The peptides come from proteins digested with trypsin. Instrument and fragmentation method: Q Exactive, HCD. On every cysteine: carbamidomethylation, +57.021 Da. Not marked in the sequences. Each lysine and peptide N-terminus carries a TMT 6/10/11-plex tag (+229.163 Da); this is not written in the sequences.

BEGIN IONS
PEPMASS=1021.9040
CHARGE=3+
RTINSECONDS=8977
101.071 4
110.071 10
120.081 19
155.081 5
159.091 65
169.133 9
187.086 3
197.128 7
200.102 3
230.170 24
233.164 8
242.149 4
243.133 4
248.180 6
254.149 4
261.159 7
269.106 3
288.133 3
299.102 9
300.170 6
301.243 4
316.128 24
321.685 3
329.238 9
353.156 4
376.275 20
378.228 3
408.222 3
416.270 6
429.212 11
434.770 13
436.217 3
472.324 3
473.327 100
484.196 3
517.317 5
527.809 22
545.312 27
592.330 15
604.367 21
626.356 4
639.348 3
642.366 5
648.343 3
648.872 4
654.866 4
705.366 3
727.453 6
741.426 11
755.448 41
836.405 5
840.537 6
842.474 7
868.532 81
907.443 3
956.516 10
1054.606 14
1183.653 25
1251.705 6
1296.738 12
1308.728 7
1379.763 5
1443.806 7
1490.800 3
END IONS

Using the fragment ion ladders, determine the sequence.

The neutral mass of the precursor (m/z 1021.9040, 3+) is 3062.690 Da.

y ions, from the C-terminus, starting at water plus a proton (19.018):
y1 376.275: +357.257 = K(+229.16)
y2 473.327: +97.052 = P
y3 604.367: +131.040 = M
y4 741.426: +137.059 = H
y5 842.474: +101.048 = T
y6 956.516: +114.042 = N
y 1251.705: +295.189 = an unassigned stretch
y 1308.728: +57.023 = G
y 1379.763: +71.035 = A
Step from the last y ion to MH+: 1683.93 = an unassigned stretch

b series read N-terminus first; origin at a proton (1.007):
b1 329.238: +328.231 = V with the terminal +229.16
b2 416.270: +87.032 = S
b3 545.312: +129.042 = E
b4 642.366: +97.054 = P
b5 755.448: +113.082 = L/I
b6 868.532: +113.084 = L/I
b7 1054.606: +186.074 = W
b8 1183.653: +129.047 = E
b9 1296.738: +113.085 = L/I
b10 1443.806: +147.068 = F

Across the two ladders, b 1443.806 to the complement of y 1379.763: 241.14 = a gap (could be L/I + Q, in either order)

The steps fix VSEPLLWELF<gap 241.14>AG<gap 295.189>NTHMPK, where a mass stands for residues that they leave open. L is written for L/I.

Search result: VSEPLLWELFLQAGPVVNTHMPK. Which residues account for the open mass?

- LQ: calculated 241.143, observed 241.14
- PVV: calculated 295.190, observed 295.189
The peptide's calculated mass is 3062.703 Da.

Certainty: 99%
Peak identities: {"imm. Q": 101.071, "imm. H": 110.071, "imm. F": 120.081, "GP internal": 155.081, "imm. W": 159.091, "PV-28 internal": 169.133, "PV internal": 197.128, "QA internal": 200.102, "whole tag": 230.170, "LF-28 internal": 233.164, "LQ internal": 242.149, "EL internal": 243.133, "GPV internal": 254.149, "LF internal": 261.159, "HM internal": 269.106, "WE-28 internal": 288.133, "LW internal": 300.170, "a1": 301.243, "WE internal": 316.128, "b1": 329.238, "NTH internal": 353.156, "y1": 376.275, "b2": 416.270, "LWE internal": 429.212, "y2": 473.327, "NTHM internal": 484.196, "a3": 517.317, "b3": 545.312, "y3": 604.367, "y9^2+": 626.356, "PLLWE internal": 639.348, "b4": 642.366, "PVVNTH internal": 648.343, "y10^2+": 654.866, "a5": 727.453, "y4": 741.426, "b5": 755.448, "a6": 840.537, "y5": 842.474, "b6": 868.532, "y6": 956.516, "b7": 1054.606, "b8": 1183.653, "y9": 1251.705, "b9": 1296.738, "y10": 1308.728, "y11": 1379.763, "b10": 1443.806, "y12-17": 1490.800}